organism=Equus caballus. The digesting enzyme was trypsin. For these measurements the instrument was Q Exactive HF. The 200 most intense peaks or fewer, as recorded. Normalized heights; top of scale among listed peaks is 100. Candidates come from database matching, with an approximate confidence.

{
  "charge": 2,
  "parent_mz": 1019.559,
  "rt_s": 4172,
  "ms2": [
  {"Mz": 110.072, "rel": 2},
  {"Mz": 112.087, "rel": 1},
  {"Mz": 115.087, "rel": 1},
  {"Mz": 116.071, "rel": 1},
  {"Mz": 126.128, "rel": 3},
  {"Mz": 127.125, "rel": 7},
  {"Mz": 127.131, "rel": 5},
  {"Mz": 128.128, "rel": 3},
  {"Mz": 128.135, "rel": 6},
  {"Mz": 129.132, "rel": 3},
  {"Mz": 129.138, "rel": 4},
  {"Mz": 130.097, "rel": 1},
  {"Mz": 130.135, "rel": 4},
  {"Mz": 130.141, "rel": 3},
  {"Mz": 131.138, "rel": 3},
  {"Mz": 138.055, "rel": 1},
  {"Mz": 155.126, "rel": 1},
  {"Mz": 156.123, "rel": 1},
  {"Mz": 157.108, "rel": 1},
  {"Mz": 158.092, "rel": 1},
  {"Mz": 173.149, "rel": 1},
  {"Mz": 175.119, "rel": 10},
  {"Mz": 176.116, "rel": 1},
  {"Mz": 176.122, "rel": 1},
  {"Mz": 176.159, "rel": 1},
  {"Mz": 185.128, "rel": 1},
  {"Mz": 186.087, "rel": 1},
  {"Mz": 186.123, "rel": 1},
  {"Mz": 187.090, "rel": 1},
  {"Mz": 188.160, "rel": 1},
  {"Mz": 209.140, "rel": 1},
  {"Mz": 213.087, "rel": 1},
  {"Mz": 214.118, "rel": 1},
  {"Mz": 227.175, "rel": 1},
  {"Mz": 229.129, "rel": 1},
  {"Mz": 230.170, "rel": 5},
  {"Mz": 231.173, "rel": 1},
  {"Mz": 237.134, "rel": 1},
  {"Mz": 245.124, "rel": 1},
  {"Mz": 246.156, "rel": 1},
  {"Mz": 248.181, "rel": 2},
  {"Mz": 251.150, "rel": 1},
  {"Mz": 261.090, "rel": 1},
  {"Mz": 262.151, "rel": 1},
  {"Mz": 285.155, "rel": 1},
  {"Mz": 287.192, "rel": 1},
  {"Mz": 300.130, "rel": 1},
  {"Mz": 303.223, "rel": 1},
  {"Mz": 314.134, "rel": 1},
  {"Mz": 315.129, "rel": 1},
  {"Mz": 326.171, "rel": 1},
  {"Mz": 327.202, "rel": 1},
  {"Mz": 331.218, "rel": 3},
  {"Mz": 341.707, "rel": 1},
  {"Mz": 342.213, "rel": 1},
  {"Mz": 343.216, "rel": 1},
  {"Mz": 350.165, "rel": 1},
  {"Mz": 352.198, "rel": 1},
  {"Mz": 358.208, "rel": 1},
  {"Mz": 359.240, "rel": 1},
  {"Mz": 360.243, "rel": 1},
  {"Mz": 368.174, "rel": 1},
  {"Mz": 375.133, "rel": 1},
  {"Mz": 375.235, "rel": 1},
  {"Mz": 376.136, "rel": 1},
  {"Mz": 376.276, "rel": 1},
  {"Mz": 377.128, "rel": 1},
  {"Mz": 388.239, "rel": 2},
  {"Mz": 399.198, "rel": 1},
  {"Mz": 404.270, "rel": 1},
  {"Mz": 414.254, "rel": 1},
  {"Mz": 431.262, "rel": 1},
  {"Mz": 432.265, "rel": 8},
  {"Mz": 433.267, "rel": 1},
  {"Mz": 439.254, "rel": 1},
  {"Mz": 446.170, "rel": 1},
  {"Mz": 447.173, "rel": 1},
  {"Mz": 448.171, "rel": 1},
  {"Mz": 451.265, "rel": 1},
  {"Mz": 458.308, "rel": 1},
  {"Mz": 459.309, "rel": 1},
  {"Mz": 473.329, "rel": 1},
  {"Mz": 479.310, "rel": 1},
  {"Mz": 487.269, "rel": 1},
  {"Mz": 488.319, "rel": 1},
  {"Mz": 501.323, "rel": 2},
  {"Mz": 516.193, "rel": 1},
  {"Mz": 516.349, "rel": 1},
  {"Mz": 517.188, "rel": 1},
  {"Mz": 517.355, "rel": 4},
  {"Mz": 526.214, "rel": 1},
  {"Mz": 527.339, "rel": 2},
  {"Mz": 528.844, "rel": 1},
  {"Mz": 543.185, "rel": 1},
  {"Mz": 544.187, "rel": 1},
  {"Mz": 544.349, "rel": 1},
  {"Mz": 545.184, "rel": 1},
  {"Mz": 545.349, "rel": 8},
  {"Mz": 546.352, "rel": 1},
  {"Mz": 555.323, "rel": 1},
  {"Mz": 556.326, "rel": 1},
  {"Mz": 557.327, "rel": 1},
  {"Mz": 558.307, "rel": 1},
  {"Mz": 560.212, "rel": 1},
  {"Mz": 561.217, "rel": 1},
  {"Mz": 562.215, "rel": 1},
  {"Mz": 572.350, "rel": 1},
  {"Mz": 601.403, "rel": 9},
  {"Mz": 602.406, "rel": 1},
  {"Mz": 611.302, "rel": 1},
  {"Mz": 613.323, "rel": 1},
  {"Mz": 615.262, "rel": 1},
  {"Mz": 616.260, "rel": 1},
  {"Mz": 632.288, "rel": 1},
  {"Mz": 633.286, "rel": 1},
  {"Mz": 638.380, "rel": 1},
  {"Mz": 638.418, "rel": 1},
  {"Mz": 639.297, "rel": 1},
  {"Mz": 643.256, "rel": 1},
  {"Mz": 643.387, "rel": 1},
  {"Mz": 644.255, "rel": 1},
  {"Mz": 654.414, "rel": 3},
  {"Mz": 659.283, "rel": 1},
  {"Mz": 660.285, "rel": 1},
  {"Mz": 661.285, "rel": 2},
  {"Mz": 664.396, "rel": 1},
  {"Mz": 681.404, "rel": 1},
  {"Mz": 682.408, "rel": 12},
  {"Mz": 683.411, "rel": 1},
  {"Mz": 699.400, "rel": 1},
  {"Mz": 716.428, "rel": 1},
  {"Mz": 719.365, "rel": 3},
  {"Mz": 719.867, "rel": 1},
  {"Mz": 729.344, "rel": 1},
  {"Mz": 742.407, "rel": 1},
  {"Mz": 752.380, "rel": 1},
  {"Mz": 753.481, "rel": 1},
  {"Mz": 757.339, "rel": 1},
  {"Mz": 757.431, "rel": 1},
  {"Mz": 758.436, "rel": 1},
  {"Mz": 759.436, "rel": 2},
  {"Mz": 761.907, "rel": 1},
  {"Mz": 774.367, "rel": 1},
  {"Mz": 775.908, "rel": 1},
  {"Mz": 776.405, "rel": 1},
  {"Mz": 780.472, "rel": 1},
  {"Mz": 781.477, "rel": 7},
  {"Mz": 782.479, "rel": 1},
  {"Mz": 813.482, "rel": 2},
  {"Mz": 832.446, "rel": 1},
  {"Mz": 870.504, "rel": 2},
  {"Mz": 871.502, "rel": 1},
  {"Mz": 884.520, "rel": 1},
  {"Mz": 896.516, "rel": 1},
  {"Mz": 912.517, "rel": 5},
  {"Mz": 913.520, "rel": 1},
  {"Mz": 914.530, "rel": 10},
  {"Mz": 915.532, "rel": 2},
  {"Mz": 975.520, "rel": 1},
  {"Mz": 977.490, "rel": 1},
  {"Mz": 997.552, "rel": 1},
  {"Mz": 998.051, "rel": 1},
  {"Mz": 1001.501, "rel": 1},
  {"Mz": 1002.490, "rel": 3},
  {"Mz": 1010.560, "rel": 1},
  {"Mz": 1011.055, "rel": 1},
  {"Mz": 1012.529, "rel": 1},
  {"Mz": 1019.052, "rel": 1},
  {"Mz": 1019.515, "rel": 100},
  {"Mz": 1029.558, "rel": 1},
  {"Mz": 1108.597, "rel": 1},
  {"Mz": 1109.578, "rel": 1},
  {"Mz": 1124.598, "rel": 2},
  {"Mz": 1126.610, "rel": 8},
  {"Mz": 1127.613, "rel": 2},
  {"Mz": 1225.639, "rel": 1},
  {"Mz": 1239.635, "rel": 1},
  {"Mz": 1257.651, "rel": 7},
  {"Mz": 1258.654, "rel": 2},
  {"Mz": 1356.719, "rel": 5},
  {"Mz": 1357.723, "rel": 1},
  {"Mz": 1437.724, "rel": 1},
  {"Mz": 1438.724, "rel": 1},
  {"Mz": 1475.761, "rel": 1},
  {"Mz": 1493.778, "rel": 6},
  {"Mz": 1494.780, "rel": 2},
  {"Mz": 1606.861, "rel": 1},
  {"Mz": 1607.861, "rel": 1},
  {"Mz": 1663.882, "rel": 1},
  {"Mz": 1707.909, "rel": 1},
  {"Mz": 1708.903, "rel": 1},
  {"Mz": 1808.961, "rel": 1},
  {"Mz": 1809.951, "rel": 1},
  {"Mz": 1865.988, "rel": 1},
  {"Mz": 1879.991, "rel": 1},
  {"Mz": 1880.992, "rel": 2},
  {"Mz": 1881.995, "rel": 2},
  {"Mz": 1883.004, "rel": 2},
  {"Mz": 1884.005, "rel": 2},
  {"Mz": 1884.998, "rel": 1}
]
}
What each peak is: 175.12 = y1+ +R; 262.15 = y2+ +S; 375.24 = y3+ +L; 488.32 = y4+ +L; 601.40 = y5+ +I; 716.43 = y6+ +D; 813.48 = y7+ +P; 914.53 = y8+ +T; 1029.56 = y9+ +D; 1126.61 = y10+ +P; 1257.65 = y11+ +M; 1356.72 = y12+ +V; 1493.78 = y13+ +H; 1606.86 = y14+ +I; 1707.91 = y15+ +T; 331.22 = b1+ +(+229.16)-T; 432.27 = b2+ +T; 545.35 = b3+ +I; 682.41 = b4+ +H; 781.48 = b5+ +V; 912.52 = b6+ +M; 1124.60 = b8+ +PD; 1225.64 = b9+ +T; 613.32 = b9++; 1437.72 = b11+ +PD; 719.37 = b11++; 775.91 = b12++ +I; 1663.88 = b13+ +L; 832.45 = b13++; 157.11 = y1-H2O+; 158.09 = y1-NH3+; 245.12 = y2-NH3+; 358.21 = y3-NH3+; 699.40 = y6-NH3+; 896.52 = y8-H2O+; 1012.53 = y9-NH3+; 1108.60 = y10-H2O+; 1109.58 = y10-NH3+; 1239.64 = y11-H2O+; 1475.76 = y13-H2O+; 414.25 = b2-H2O+; 527.34 = b3-H2O+; 664.40 = b4-H2O+; 303.22 = a1+; 404.27 = a2+; 517.36 = a3+; 654.41 = a4+; 753.48 = a5+; 884.52 = a6+; 1010.56 = prec-H2O++; 209.14 = internal HV-CO; 213.09 = internal PD; 227.18 = internal IL; 237.13 = internal HV; 251.15 = internal IH; 314.13 = internal PDT; 326.17 = internal PDI; 352.20 = internal TIH; 368.17 = internal HVM; 439.25 = internal PDIL; 451.27 = internal TIHV; 526.21 = internal PDTPD; 639.30 = internal PDTPDI; 110.07 = immonium H; 112.09 = immonium R-NH3; 230.17 = intact tag; 126.13 = tag reporter; 127.13 = tag reporter; 127.13 = tag reporter; 128.13 = tag reporter; 128.14 = tag reporter; 129.13 = tag reporter; 129.14 = tag reporter; 130.14 = tag reporter; 130.14 = tag reporter; 131.14 = tag reporter; 176.12 = y1+ isotope; 231.17 = intact tag isotope; 433.27 = b2+ isotope; 546.35 = b3+ isotope; 602.41 = y5+ isotope; 683.41 = b4+ isotope; 719.87 = b11++ isotope; 776.41 = b12++ isotope; 782.48 = b5+ isotope; 913.52 = b6+ isotope; 915.53 = y8+ isotope; 1011.06 = prec-H2O++ isotope; 1127.61 = y10+ isotope; 1258.65 = y11+ isotope; 1357.72 = y12+ isotope; 1438.72 = b11+ isotope; 1494.78 = y13+ isotope; 1607.86 = y14+ isotope; 1708.90 = y15+ isotope
Likeliest peptide: (+229.16)-TTIHVMPDTPDILLSR [very high, 99%]
Formula: C87[13C]4H153N22[15N]O27S
Calculated mass: 2037.1132 Da
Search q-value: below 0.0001
Protein: Nebulin (NEB, F6U1P4)
Residues: 1754-1769
Observed mass: 2037.103 Da
Order taken from the database: none